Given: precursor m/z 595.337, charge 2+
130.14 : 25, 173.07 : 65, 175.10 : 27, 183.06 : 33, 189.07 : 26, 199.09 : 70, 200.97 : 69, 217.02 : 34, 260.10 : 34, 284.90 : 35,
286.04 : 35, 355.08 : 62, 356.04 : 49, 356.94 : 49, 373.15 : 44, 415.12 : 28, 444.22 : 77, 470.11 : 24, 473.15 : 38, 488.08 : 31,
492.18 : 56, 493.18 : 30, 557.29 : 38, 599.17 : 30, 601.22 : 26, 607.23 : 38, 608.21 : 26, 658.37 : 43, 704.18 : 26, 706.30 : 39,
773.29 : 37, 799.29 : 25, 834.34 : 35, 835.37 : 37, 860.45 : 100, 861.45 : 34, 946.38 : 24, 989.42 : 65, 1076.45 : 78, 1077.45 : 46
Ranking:
#1 LSESDTIALLK (confidence 0.99)
Calculated mass: 1188.6602 Da
Intensity explained: 50%
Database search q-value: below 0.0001
Measured neutral mass: 1188.659 Da
Order not fixed by the main ion series: L10-K11
Peak annotations: 173.07: a2; 183.06: b2-H2O; 200.97: b2; 260.10: y2; 355.08: y3-H2O; 373.15: y3; 444.22: y4; 557.29: y5; 658.37: y6; 773.29: y7; 799.29: b8-H2O; 860.45: y8; 861.45: y8 iso1; 989.42: y9; 1076.45: y10; 1077.45: y10 iso1

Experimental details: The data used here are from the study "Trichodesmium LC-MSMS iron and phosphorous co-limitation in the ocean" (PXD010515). Derived from Trichodesmium erythraeum IMS101. Recorded for this sample: strain: IMS101. Proteins were digested with trypsin. These spectra were measured on Orbitrap Fusion. Low-resolution MS/MS; allow 0.5 m/z on fragment masses.